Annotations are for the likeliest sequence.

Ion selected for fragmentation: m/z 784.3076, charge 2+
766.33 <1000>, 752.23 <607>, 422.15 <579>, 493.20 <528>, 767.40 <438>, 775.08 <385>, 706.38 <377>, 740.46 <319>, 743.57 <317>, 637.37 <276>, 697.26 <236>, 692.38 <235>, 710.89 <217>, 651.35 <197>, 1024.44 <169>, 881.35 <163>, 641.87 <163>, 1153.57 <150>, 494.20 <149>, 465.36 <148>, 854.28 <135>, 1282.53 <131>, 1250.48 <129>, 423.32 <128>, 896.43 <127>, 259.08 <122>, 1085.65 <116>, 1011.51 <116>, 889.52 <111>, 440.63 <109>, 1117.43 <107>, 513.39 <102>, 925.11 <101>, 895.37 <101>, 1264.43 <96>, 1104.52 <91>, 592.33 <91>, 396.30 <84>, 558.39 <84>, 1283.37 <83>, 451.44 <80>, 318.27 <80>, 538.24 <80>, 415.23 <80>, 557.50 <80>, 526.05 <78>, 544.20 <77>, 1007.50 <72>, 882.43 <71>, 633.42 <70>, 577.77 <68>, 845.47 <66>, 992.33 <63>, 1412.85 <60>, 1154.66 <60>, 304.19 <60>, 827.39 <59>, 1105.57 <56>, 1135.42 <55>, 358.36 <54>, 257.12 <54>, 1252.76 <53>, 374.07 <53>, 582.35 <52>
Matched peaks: none made
Call: unknown
Neutral mass: 1566.601 Da

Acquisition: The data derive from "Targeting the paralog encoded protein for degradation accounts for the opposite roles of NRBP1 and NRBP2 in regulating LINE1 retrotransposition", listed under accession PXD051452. The sample originates from Homo sapiens. Protease used: trypsin. Fragment masses are of low resolution, good to about 0.5 m/z.